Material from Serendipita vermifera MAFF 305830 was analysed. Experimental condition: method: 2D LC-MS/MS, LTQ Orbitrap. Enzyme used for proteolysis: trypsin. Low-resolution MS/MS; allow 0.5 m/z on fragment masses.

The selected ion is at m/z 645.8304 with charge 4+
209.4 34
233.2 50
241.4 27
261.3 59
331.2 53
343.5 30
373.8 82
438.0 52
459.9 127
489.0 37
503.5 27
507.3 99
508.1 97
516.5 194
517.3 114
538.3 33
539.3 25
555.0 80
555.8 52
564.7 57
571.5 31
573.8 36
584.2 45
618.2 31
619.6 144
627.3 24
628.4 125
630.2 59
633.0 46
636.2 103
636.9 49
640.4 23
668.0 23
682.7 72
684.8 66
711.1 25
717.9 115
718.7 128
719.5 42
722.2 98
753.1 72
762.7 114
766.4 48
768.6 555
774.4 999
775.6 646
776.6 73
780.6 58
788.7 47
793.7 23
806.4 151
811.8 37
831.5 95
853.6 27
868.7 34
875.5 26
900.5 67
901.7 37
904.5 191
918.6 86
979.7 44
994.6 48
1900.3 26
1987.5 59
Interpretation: FIRPPYGSIN[Deamidated]DATATYIQQTHGK at M+1
Posterior probability: 0.75
Other candidates: FIRPPYGSINDATATYIQQTHGK at M+2, 0.05; FIRPPYGSINDATATYIQQ[Deamidated]THGK at M+1, 0.05
Protein's organism: Serendipita vermifera; Observed mass: 2579.292 Da (M+1 peak)
Peak annotations (first sequence):
209.4 → b3++
233.2 → a2
261.3 → b2
459.9 → b8++
507.3 → b9-H2O++
516.5 → b9++
538.3 → y9++
753.1 → b14++
774.4 → b6
775.6 → b6 13C
831.5 → b7 or y15++
900.5 → b8-H2O
901.7 → b8-H2O 13C
918.6 → b8